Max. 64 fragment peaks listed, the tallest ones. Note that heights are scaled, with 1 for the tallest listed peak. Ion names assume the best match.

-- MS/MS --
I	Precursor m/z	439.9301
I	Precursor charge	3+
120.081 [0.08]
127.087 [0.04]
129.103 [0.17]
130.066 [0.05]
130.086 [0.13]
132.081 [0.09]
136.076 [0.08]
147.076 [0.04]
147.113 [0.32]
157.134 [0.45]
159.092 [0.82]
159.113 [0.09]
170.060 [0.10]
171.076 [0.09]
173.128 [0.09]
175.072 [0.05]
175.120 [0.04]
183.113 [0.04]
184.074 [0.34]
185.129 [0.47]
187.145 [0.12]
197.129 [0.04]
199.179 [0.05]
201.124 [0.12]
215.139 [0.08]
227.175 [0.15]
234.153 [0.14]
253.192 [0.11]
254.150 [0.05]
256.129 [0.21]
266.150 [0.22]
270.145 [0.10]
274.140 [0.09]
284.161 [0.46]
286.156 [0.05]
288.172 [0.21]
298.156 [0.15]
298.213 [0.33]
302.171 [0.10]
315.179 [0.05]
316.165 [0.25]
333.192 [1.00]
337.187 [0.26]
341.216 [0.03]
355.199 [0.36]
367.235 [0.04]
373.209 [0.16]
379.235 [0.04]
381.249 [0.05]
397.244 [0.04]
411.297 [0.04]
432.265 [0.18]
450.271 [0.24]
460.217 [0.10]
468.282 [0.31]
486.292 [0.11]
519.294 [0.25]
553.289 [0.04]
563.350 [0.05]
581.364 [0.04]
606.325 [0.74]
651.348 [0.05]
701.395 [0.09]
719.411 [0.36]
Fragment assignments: 147.113 y1 | 333.192 y2 | 432.265 y3 | 519.294 y4 | 606.325 y5 | 719.411 y6 | 185.129 b2 | 298.213 b3 | 486.292 b5 | 129.103 y1-H2O | 130.086 y1-NH3 | 316.165 y2-NH3 | 701.395 y6-H2O | 367.235 b4-H2O | 468.282 b5-H2O | 581.364 b6-H2O | 157.134 a2 | 147.076 internal SS-CO | 173.128 internal IS-CO | 175.072 internal SS | 183.113 internal IS-H2O | 187.145 internal TI-CO | 197.129 internal TI-H2O | 199.179 internal IL-CO | 201.124 internal IS | 215.139 internal TI | 227.175 internal IL | 256.129 internal SSV-H2O | 274.140 internal SSV | 284.161 internal IST-H2O | 286.156 internal VW | 302.171 internal IST | 373.209 internal AIST | 460.217 internal SSVW | 159.092 immonium W
Interpretation: LAISTILSSVWK
Reliability: firm, 99%
Formula: C62H104N14O17
Calculated monoisotopic mass: 1316.7704 Da
Explained intensity: 71%
Protein: Histidine biosynthesis trifunctional protein (his-3, P07685)
Species: Neurospora crassa
Observed mass: 1316.768 Da

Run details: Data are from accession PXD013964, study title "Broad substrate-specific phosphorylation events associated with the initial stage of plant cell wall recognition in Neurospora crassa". Organism: Neurospora crassa. Experimental condition: strain: FGSC 2489; genotype: wild type; medium: Vogel's salts, pre-grown on 2% sucrose; treatment: D-galacturonic acid + L-rhamnose; dose: 1 mM each; time: 2 minute. Proteins were cut into peptides with trypsin. Instrument for these spectra: Q Exactive.